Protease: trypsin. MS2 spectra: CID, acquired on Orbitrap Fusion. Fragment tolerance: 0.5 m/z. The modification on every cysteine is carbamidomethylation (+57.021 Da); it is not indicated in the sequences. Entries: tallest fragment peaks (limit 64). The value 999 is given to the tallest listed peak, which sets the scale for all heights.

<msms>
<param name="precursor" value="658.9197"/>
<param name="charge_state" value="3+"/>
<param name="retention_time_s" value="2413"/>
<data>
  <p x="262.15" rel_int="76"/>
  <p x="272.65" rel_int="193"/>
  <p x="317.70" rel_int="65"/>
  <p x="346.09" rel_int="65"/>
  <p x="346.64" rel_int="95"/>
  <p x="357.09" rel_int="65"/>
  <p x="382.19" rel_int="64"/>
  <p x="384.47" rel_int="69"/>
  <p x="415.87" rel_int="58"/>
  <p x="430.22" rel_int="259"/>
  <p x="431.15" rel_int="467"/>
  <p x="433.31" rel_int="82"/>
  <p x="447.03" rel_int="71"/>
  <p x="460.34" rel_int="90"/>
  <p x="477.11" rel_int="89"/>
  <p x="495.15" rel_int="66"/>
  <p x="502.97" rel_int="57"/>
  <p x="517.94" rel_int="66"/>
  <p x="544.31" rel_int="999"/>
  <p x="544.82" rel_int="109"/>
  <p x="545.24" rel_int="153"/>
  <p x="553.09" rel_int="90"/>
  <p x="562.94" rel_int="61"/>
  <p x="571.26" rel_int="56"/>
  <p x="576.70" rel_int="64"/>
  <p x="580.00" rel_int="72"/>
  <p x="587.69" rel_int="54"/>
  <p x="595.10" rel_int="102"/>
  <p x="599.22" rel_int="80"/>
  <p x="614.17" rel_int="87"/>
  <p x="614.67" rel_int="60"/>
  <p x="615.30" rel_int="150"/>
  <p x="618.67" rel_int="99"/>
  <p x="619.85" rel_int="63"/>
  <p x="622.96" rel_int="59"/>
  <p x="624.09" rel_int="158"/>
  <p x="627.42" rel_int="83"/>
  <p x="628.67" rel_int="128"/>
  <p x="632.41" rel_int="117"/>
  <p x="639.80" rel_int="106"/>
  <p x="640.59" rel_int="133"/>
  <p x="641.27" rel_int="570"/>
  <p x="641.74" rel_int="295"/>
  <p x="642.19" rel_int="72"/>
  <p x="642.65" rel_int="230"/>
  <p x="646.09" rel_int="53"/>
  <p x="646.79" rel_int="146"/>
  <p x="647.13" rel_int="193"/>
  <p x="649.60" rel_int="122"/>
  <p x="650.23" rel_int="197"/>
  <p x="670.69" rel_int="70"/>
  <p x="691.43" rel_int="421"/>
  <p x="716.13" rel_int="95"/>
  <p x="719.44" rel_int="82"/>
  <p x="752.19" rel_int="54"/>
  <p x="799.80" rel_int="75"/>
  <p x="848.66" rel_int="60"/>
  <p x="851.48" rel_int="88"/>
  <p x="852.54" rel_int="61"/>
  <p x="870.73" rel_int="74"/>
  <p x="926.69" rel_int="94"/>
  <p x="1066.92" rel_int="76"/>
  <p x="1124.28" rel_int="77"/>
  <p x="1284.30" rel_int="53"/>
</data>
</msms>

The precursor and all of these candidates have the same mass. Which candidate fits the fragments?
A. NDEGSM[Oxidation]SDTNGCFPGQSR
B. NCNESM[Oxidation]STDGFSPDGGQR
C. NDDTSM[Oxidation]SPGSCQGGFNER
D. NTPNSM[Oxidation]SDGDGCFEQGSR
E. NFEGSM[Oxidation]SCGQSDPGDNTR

A, peptide NDEGSM[Oxidation]SDTNGCFPGQSR.

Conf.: confident, 99%
Ions assigned: 262.15 [y2], 272.65 [y5++], 430.22 [y4-NH3], 477.11 [b9++], 544.31 [y5], 650.23 [b6], 691.43 [y6], 716.13 [b13++], 799.80 [y15-H2O++], 851.48 [y7], 852.54 [y7 13C], 1124.28 [b11], 1284.30 [b12]